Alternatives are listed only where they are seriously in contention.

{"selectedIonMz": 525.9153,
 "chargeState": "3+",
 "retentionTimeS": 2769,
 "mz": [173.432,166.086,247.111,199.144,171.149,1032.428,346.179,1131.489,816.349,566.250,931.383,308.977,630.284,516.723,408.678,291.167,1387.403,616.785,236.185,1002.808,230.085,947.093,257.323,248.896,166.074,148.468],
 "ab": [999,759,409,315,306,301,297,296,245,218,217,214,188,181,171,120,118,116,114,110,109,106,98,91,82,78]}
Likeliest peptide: VM[Oxidation]VVVTDGESHDGSK (99%)
Mods: oxidation on M2; Precursor error: -0.4 ppm; Intensity explained: 49%; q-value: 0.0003; Observed mass: 1574.724 Da; Order taken from the database: V1-M2, G8-E9, S10-D12, G13-K15
Matched peaks: int. VV-CO = 171.15, int. VV = 199.14, b2 = 247.11, y3 = 291.17, b3 = 346.18, y8++ = 408.68, y11++ = 566.25, y6 = 630.28, y8 = 816.35, y9 = 931.38, y10 = 1032.43, y11 = 1131.49

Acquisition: The sample under study is from Mus musculus. The study characterises large non-lytic cellular fragments, termed motile vesicles (MoVes), released by migrating cancer cells, and asks whether they carry genomic DNA and distinct proteins. Vesicle proteins isolated from the conditioned medium of mouse 4T1 breast cancer cells were profiled by LC-MS/MS. Only one run is deposited here, so no comparisons are supported. The protease used was trypsin. Mass spectrometer used: Orbitrap Fusion.